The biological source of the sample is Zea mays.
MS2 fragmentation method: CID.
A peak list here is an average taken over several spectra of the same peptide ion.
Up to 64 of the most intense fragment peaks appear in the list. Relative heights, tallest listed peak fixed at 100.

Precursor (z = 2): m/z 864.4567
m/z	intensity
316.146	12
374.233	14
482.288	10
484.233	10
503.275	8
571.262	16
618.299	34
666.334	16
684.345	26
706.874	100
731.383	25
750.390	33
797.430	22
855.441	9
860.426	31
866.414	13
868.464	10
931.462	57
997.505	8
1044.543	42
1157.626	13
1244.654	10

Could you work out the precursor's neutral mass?
Take the m/z, subtract 1.00728, multiply what remains by 2, and you get 1726.899 Da.

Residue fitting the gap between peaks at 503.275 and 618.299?
Gap: 115.024 | Match: asparagine (N) with deamidation | Residue mass: 115.027

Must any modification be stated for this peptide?
Yes. Reportable: deamidation on N12.

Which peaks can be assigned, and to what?
374.233 = y_4, 503.275 = y_5, 618.299 = y_6, 731.383 = y_7, 860.426 = y_8, 931.462 = y_9, 1044.543 = y_10, 1157.626 = y_11, 1244.654 = y_12, 706.874 = y_14²⁺, 750.390 = y_15²⁺, 316.146 = b_3, 484.233 = b_5, 571.262 = b_6, 684.345 = b_7, 797.430 = b_8, 868.464 = b_9, 997.505 = b_10, 666.334 = b_7-H2O, 855.441 = prec-H2O²⁺, 482.288 = int(PASLL)

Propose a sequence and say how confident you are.
DLSPASLLAELN[Deamidated]EIGGK [0.99]